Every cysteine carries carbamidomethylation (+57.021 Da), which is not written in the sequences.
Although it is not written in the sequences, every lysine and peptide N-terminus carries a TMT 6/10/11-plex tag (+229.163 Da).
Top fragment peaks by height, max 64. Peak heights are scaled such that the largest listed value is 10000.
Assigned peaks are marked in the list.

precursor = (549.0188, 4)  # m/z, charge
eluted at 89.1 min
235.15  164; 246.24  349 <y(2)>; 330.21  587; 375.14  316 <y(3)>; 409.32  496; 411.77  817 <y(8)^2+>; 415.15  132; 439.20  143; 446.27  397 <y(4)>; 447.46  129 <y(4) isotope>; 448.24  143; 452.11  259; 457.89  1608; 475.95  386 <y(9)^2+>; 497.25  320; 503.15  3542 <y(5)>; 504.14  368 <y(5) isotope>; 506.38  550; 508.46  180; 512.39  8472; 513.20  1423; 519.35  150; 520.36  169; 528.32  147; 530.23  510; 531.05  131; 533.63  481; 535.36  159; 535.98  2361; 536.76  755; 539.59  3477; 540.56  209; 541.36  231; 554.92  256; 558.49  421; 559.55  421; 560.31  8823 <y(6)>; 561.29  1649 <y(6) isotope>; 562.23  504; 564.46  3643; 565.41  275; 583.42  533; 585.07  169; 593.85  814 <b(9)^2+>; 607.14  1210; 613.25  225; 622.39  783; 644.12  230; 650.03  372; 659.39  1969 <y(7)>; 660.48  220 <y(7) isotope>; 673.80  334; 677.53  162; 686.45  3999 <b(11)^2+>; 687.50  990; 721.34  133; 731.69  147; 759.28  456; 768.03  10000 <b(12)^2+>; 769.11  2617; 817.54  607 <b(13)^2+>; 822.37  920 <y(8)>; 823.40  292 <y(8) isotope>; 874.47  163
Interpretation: N(+0.98)AHSATTWSGQYVGGAEAR 75%

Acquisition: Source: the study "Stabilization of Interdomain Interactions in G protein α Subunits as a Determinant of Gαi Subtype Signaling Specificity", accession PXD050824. The sample was taken from Homo sapiens. enzyme=trypsin. How were the spectra acquired? On Orbitrap Fusion, using CID. Fragment masses are of low resolution, good to about 0.5 m/z.